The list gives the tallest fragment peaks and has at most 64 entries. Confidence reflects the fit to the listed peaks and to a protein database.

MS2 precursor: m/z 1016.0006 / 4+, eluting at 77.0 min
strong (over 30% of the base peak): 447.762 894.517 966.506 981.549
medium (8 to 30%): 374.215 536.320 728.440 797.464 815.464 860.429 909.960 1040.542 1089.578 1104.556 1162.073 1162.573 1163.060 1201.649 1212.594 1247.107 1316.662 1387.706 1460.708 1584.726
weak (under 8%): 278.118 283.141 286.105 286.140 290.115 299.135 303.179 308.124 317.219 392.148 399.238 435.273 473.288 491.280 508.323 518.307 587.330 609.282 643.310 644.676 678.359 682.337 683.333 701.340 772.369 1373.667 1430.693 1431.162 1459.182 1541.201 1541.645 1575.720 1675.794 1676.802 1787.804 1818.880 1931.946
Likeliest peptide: ALIHTPPQRPQDDYSVLFEDTSYADGYSPPLNVAQR
Confidence: very strong, 99%
Runners-up: n/a
Mods: none | Molecular formula: C181H270N48O59 | Precursor error: +3.2 ppm | Explained intensity: 77% | Backbone bonds with an ion: 19 of 35 | Organism: Mus musculus | Precursor neutral mass: 4059.973 Da | Order not shown by the fragments: A1-H4, P6-S15, F18-E19, S22-Y23, P30-L31, Q35-R36
Ions assigned: 290.115 int GYS-H2O; 303.179 y2+; 308.124 int GYS; 374.215 y3+; 392.148 int FED; 399.238 y7++; 435.273 b4+; 447.762 y8++; 473.288 y4+; 491.280 y9++; 508.323 a5+; 518.307 b5-H2O+; 536.320 b5+; 587.330 y5+; 644.676 b17+++; 797.464 y7+; 860.429 b15++; 894.517 y8+; 909.960 b16++; 966.506 b17++; 981.549 y9+; 1104.556 b19++; 1162.073 b20++; 1162.573 y21-H2O++; 1163.060 y21-NH3++; 1201.649 y11+; 1212.594 b21++; 1247.107 b22-H2O++; 1316.662 y12+; 1387.706 y13+; 1430.693 b25++; 1459.182 b26++; 1575.720 b28-NH3++

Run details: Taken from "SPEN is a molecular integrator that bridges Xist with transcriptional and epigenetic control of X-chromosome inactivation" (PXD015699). Sample organism: Mus musculus. Experimental condition: material: nuclear extract; extract: GFP-trap immunoprecipitate. Protease for the digest: trypsin. Run on Q Exactive HF-X, fragmented with HCD.